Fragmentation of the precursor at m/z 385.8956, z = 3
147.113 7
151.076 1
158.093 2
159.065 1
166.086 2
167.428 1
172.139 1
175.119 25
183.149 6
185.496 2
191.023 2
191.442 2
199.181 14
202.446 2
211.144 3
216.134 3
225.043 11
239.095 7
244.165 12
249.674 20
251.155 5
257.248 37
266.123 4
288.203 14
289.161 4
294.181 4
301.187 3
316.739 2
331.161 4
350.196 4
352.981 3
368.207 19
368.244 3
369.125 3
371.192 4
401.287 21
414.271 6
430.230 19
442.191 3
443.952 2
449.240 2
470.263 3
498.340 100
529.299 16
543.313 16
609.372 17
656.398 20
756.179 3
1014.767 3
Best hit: SKDVVEPLLR
Reliability: very high
Lower-ranked matches: none
Formula: C51H90N14O16 | Share of listed intensity explained: 54% | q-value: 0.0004 | Observed mass: 1154.665 Da | Order not shown by the fragments: S1-K2
Assigned peaks: y1-NH3 = 158.09; b3²⁺ = 166.09; y1 = 175.12; internal PL-CO = 183.15; internal PL = 211.14; b2 = 216.13; y4²⁺ = 249.67; y2 = 288.20; b3 = 331.16; y3 = 401.29; b4 = 430.23; y4 = 498.34; b5 = 529.30; y5-H2O = 609.37

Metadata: The sample under study is from Mus musculus. Sample conditions: material: RNA pull-down eluate from differentiated neuronal cell lysate; extract: desthiobiotinylated RNA affinity purification. The digestion used trypsin. MS used: Q Exactive HF. The software merged each recognised isotope cluster into one peak at charge 1.